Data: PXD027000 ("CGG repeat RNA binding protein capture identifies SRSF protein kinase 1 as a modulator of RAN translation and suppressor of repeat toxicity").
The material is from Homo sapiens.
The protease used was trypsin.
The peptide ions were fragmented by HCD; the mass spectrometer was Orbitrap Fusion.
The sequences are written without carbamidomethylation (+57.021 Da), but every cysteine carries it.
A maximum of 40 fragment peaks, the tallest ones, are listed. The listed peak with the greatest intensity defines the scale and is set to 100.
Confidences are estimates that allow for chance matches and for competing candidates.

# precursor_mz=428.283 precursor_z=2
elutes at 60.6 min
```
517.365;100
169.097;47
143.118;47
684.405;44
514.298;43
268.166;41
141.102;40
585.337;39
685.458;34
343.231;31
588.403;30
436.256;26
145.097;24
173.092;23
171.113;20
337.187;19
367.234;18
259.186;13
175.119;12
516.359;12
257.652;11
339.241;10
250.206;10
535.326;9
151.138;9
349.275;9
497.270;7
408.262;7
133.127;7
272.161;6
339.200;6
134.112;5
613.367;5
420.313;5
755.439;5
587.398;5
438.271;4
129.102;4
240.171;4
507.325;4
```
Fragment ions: [(133.127, "y1-H2O+"), (134.112, "y1-NH3+"), (141.102, "AP-CO internal"), (143.118, "a2+"), (151.138, "y1+"), (169.097, "AP internal"), (171.113, "b2+"), (240.171, "a3+"), (250.206, "y2+"), (259.186, "y5++"), (268.166, "b3+"), (337.187, "APAP internal"), (339.200, "b4+"), (343.231, "y7++"), (349.275, "y3+"), (367.234, "PAVV internal"), (408.262, "a5+"), (420.313, "y4+"), (436.256, "b5+"), (517.365, "y5+"), (535.326, "PAPAVV internal"), (588.403, "y6+"), (685.458, "y7+")]
Peptide: VAPAPAVVK(+4.03)
How sure: firm
Also possible: none found
PTMs: a SILAC label on K9
Calculated mass: 854.5527 Da
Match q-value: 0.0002
Protein's organism: Homo sapiens
Stretches of unproven order: V1-A2